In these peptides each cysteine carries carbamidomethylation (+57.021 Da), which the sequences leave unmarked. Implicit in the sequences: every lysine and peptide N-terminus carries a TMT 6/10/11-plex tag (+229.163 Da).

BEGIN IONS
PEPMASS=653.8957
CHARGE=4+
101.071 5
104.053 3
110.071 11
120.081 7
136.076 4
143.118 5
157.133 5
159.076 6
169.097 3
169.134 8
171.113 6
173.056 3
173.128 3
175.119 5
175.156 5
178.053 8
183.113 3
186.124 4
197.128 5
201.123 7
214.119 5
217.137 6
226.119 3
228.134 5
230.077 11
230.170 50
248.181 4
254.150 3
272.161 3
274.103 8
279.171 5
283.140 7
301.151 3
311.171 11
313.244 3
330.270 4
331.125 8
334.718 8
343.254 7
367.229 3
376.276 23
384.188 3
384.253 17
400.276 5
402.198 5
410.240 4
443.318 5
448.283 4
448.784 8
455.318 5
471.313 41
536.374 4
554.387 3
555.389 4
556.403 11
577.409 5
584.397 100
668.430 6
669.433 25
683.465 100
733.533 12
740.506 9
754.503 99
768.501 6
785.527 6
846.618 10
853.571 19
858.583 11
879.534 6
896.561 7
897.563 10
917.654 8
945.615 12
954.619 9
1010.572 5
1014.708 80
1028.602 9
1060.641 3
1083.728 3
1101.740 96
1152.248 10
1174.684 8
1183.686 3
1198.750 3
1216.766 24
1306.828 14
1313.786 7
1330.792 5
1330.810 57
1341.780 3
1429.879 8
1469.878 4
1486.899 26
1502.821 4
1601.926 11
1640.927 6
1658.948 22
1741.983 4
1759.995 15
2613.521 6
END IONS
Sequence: LGAIVAVTGDGVNDSPALKK [confident]
Modified residues: only the fixed ones
Formula: C108[13C]12H205N26[15N]3O34
Monoisotopic mass: 2611.5517 Da
Mass error: +0.7 ppm
Intensity explained: 73%
Bond coverage: 19 of 19
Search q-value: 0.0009
Source protein: Potassium-transporting ATPase alpha chain 1 (ATP4A, P20648)
Protein positions: 719-738
Neutral mass: 2611.554 Da
Residues the ladder does not order: none
Peak annotations: [(143.118, "internal-VA-CO"), (159.076, "internal-TG"), (169.097, "internal-PA"), (171.113, "internal-VA"), (173.056, "internal-GD"), (173.128, "internal-VT-CO"), (183.113, "internal-VT-H2O"), (186.124, "internal-VN-CO"), (201.123, "internal-VT"), (214.119, "internal-VN"), (230.077, "internal-ND"), (230.170, "tag ion"), (254.150, "internal-AVT-H2O"), (272.161, "internal-AVT"), (274.103, "internal-TGD"), (331.125, "internal-TGDG"), (343.254, "b1"), (376.276, "y1"), (400.276, "b2"), (443.318, "a3"), (471.313, "b3"), (556.403, "a4"), (584.397, "b4"), (683.465, "b5"), (733.533, "y2"), (754.503, "b6"), (846.618, "y3"), (853.571, "b7"), (917.654, "y4"), (954.619, "b8"), (1014.708, "y5"), (1083.728, "y6-H2O"), (1101.740, "y6"), (1183.686, "b11"), (1198.750, "y7-H2O"), (1216.766, "y7"), (1313.786, "y8-NH3"), (1330.810, "y8"), (1429.879, "y9"), (1469.878, "y10-NH3"), (1486.899, "y10"), (1601.926, "y11"), (1640.927, "y12-H2O"), (1658.948, "y12"), (1741.983, "y13-H2O"), (1759.995, "y13")]

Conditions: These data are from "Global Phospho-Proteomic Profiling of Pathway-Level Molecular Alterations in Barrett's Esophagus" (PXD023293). The sample is from Homo sapiens. Experimental condition: material: esophageal biopsy; multiplexed: Barrett's esophagus, paired adjacent normal and non-Barrett's control biopsies. Proteins were cut into peptides with trypsin. These spectra were measured on Q Exactive HF-X. Charge deconvolution was applied to those fragments whose charge was readable.